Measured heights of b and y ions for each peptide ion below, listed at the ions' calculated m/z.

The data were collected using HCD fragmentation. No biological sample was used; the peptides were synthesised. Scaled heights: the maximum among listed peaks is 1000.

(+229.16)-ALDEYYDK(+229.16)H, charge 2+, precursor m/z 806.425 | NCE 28
mz: 156.077, int: 90 "y1"
mz: 301.207, int: 170 "b1"
mz: 414.291, int: 140 "b2"
mz: 513.335, int: 790 "y2"
mz: 529.318, int: 560 "b3"
mz: 628.362, int: 90 "y3"
mz: 658.361, int: 200 "b4"
mz: 728.890, int: 770 "b8^2"
mz: 791.425, int: 140 "y4"
mz: 821.424, int: 140 "b5"
mz: 954.488, int: 190 "y5"
mz: 984.488, int: 90 "b6"
mz: 1083.531, int: 480 "y6"
mz: 1099.515, int: 1000 "b7"
mz: 1198.558, int: 190 "y7"
mz: 1311.642, int: 170 "y8"

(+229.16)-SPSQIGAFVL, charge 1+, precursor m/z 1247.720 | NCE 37
mz: 317.202, int: 690 "b1"
mz: 414.255, int: 20 "b2"
mz: 501.287, int: 290 "b3"
mz: 629.346, int: 1000 "b4"
mz: 742.430, int: 270 "b5"
mz: 799.451, int: 460 "b6"
mz: 870.488, int: 400 "b7"
mz: 1017.557, int: 200 "b8"
mz: 1116.625, int: 40 "b9"

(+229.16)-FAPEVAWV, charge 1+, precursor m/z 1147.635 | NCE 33
mz: 304.166, int: 30 "y2"
mz: 377.239, int: 580 "b1"
mz: 448.276, int: 1000 "b2"
mz: 545.328, int: 40 "b3"
mz: 674.371, int: 690 "b4"
mz: 700.366, int: 70 "y6"
mz: 771.404, int: 30 "y7"
mz: 773.440, int: 570 "b5"
mz: 844.477, int: 600 "b6"
mz: 1030.556, int: 130 "b7"

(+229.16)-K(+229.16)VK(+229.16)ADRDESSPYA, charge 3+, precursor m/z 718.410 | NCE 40
mz: 253.118, int: 430 "y2"
mz: 350.171, int: 690 "y3"
mz: 522.381, int: 150 "b3^2"
mz: 615.413, int: 1000 "b5^2"
mz: 750.977, int: 280 "b7^2"
mz: 859.014, int: 220 "b9^2"
mz: 902.530, int: 420 "b10^2"
mz: 924.406, int: 440 "y8"

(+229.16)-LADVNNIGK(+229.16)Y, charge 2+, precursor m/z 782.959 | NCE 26
mz: 343.254, int: 270 "b1"
mz: 414.291, int: 240 "b2"
mz: 529.318, int: 920 "b3"
mz: 539.339, int: 100 "y2"
mz: 596.361, int: 520 "y3"
mz: 628.387, int: 230 "b4"
mz: 692.422, int: 970 "b9^2"
mz: 709.445, int: 140 "y4"
mz: 742.430, int: 240 "b5"
mz: 823.488, int: 220 "y5"
mz: 856.473, int: 220 "b6"
mz: 937.530, int: 380 "y6"
mz: 969.557, int: 290 "b7"
mz: 1026.578, int: 100 "b8"
mz: 1036.599, int: 1000 "y7"
mz: 1151.626, int: 290 "y8"
mz: 1222.663, int: 510 "y9"

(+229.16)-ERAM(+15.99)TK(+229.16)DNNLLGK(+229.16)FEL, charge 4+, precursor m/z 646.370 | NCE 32
mz: 132.102, int: 29 "y1"
mz: 436.245, int: 1000 "b7^3"
mz: 468.292, int: 59 "y6^2"
mz: 474.259, int: 59 "b8^3"
mz: 512.273, int: 235 "b9^3"
mz: 549.968, int: 706 "b10^3"
mz: 587.662, int: 765 "b11^3"
mz: 606.670, int: 59 "b12^3"
mz: 653.863, int: 29 "b7^2"
mz: 725.756, int: 59 "b13^3"
mz: 765.471, int: 59 "y4"
mz: 767.906, int: 29 "b9^2"
mz: 822.492, int: 412 "y5"
mz: 935.576, int: 177 "y6"
mz: 1276.746, int: 88 "y9"

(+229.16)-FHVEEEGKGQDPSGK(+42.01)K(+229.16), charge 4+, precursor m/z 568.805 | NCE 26
mz: 273.694, int: 130 "y2^2"
mz: 302.205, int: 260 "y3^2"
mz: 345.721, int: 30 "y4^2"
mz: 376.276, int: 720 "y1"
mz: 394.247, int: 830 "y5^2"
mz: 451.761, int: 70 "y6^2"
mz: 495.911, int: 80 "b11^3"
mz: 528.261, int: 50 "b12^3"
mz: 544.301, int: 40 "y8^2"
mz: 546.381, int: 200 "y2"
mz: 557.272, int: 30 "b13^3"
mz: 593.309, int: 270 "b8^2"
mz: 603.403, int: 580 "y3"
mz: 621.819, int: 80 "b9^2"
mz: 632.981, int: 40 "b15^3"
mz: 685.849, int: 240 "b10^2"
mz: 690.435, int: 180 "y4"
mz: 743.362, int: 1000 "b11^2"
mz: 787.488, int: 100 "y5"
mz: 835.405, int: 120 "b13^2"
mz: 863.915, int: 70 "b14^2"

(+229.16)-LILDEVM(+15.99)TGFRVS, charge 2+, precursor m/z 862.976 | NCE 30
mz: 205.118, int: 30 "y2"
mz: 343.254, int: 1000 "b1"
mz: 361.219, int: 50 "y3"
mz: 456.338, int: 750 "b2"
mz: 508.288, int: 40 "y4"
mz: 565.309, int: 210 "y5"
mz: 569.422, int: 330 "b3"
mz: 635.311, int: 20 "y11^2"
mz: 666.357, int: 110 "y6"
mz: 684.449, int: 980 "b4"
mz: 760.921, int: 480 "b11^2"
mz: 810.455, int: 390 "b12^2"
mz: 813.492, int: 390 "b5"
mz: 1041.503, int: 310 "y9"
mz: 1059.596, int: 130 "b7"
mz: 1156.530, int: 120 "y10"
mz: 1160.643, int: 30 "b8"
mz: 1269.614, int: 180 "y11"
mz: 1382.698, int: 140 "y12"

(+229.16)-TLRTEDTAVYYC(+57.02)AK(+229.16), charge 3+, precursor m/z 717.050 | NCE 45
mz: 300.705, int: 70 "b3^2"
mz: 304.175, int: 40 "y3^2"
mz: 331.218, int: 220 "b1"
mz: 351.229, int: 50 "b4^2"
mz: 376.276, int: 850 "y1"
mz: 415.750, int: 180 "b5^2"
mz: 444.302, int: 190 "b2"
mz: 447.313, int: 660 "y2"
mz: 473.264, int: 1000 "b6^2"
mz: 523.788, int: 350 "b7^2"
mz: 559.306, int: 340 "b8^2"
mz: 600.403, int: 40 "b3"
mz: 607.344, int: 670 "y3"
mz: 608.840, int: 200 "b9^2"
mz: 690.372, int: 70 "b10^2"
mz: 770.407, int: 310 "y4"
mz: 830.493, int: 110 "b5"
mz: 933.470, int: 190 "y5"
mz: 945.520, int: 520 "b6"
mz: 1032.539, int: 70 "y6"
mz: 1046.568, int: 180 "b7"
mz: 1117.605, int: 200 "b8"
mz: 1216.673, int: 100 "b9"

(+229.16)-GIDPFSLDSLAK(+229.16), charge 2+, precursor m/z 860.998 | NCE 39
mz: 287.192, int: 150 "b1"
mz: 376.276, int: 210 "y1"
mz: 400.276, int: 130 "b2"
mz: 447.313, int: 160 "y2"
mz: 515.303, int: 1000 "b3"
mz: 560.397, int: 60 "y3"
mz: 612.355, int: 40 "b4"
mz: 647.429, int: 250 "y4"
mz: 759.424, int: 60 "b5"
mz: 762.456, int: 80 "y5"
mz: 846.456, int: 30 "b6"
mz: 875.540, int: 50 "y6"
mz: 962.572, int: 30 "y7"
mz: 1074.567, int: 80 "b8"
mz: 1109.640, int: 30 "y8"
mz: 1161.599, int: 40 "b9"
mz: 1206.693, int: 310 "y9"
mz: 1321.720, int: 30 "y10"

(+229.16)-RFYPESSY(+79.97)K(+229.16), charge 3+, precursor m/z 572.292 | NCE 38
mz: 193.639, int: 300 "b1^2"
mz: 267.173, int: 280 "b2^2"
mz: 348.705, int: 580 "b3^2"
mz: 353.672, int: 260 "y3^2"
mz: 376.276, int: 540 "y1"
mz: 386.271, int: 200 "b1"
mz: 397.232, int: 200 "b4^2"
mz: 461.753, int: 1000 "b5^2"
mz: 505.269, int: 320 "b6^2"
mz: 510.236, int: 190 "y6^2"
mz: 533.340, int: 90 "b2"
mz: 548.785, int: 160 "b7^2"
mz: 591.768, int: 30 "y7^2"
mz: 619.305, int: 450 "y2"
mz: 670.300, int: 50 "b8^2"
mz: 696.403, int: 280 "b3"
mz: 706.337, int: 510 "y3"
mz: 793.369, int: 630 "y4"
mz: 922.498, int: 110 "b5"
mz: 1009.530, int: 30 "b6"
mz: 1019.465, int: 230 "y6"
mz: 1096.562, int: 20 "b7"
mz: 1182.528, int: 20 "y7"
mz: 1329.597, int: 30 "y8"